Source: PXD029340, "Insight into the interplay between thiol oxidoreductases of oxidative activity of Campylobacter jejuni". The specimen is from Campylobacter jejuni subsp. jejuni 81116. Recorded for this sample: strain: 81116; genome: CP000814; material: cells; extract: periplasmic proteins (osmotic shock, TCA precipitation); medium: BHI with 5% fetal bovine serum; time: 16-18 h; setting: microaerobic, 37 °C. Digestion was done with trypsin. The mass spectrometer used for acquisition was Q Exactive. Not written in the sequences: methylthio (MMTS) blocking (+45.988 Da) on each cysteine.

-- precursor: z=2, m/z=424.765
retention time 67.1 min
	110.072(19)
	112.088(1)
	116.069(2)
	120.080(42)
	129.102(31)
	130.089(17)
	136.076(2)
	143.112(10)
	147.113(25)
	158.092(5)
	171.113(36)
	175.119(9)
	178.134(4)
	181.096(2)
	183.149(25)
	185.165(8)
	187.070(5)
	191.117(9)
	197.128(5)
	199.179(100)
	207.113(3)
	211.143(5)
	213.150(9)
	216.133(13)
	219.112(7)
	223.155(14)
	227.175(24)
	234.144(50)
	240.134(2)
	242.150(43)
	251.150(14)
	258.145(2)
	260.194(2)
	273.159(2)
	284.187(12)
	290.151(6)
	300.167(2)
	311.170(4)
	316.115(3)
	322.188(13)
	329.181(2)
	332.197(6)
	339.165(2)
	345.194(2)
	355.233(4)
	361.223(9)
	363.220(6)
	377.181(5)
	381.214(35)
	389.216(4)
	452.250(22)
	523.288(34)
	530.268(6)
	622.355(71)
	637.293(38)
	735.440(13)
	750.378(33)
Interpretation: IIVAAFSK
P(correct): 0.99
Also possible: none close
Modifications: none; Intensity explained: 67%; Backbone bonds with an ion: 7 of 7; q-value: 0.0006; Measured neutral mass: 847.515 Da; Stretches of unproven order: none
Assignments: 120.080 = imm F, 129.102 = y1-H2O, 130.089 = y1-NH3, 147.113 = y1, 171.113 = internal VA, 191.117 = internal AF-CO, 199.179 = a2, 216.133 = y2-H2O, 219.112 = internal AF, 227.175 = b2, 234.144 = y2, 242.150 = internal VAA, 290.151 = internal AAF, 355.233 = internal IVAA, 377.181 = internal AAFS, 381.214 = y3, 389.216 = internal VAAF, 452.250 = y4, 523.288 = y5, 622.355 = y6, 735.440 = y7